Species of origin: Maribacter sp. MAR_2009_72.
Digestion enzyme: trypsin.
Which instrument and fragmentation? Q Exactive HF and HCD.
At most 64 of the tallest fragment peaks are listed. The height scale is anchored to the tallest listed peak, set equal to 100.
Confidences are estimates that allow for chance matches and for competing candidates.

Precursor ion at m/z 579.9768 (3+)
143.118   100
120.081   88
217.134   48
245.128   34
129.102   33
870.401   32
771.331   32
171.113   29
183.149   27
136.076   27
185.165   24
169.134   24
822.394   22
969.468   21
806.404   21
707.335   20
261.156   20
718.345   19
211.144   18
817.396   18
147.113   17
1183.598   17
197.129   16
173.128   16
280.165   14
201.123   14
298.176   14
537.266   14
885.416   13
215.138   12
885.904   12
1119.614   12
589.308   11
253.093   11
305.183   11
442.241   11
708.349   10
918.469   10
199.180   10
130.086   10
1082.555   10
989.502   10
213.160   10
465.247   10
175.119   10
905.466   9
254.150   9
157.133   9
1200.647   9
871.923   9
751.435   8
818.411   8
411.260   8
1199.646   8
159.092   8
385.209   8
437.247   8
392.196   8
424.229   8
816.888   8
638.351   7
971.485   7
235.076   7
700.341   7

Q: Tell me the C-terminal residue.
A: Residue: lysine (K).

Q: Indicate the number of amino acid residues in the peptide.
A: Length: 16 residues.

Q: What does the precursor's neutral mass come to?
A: 1736.909 Da [(m/z − 1.00728) × 3].

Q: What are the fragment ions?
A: 143.118 = a2 | 120.081 = imm F | 129.102 = y1-H2O | 870.401 = y7 | 771.331 = y6 | 171.113 = b2 | 969.468 = y8 | 806.404 = y7-CH4SO | 707.335 = y6-CH4SO | 261.156 = y2 | 147.113 = y1 | 1183.598 = y10 | 280.165 = internal-PVT-H2O | 298.176 = internal-PVT | 537.266 = y4 | 130.086 = y1-NH3 | 1082.555 = y9 | 905.466 = y8-CH4SO | 254.150 = b3-H2O | 751.435 = b8-H2O | 411.260 = internal-PVTL | 385.209 = internal-TSPV | 638.351 = b7-H2O

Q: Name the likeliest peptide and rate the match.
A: GITSPVTLVVSM[+15.9949]FENK
Probability correct: 99%

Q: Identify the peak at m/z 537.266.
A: The peak at m/z 537.266 is the ion y4, which here means the last 4 residues (FENK), charge 1+.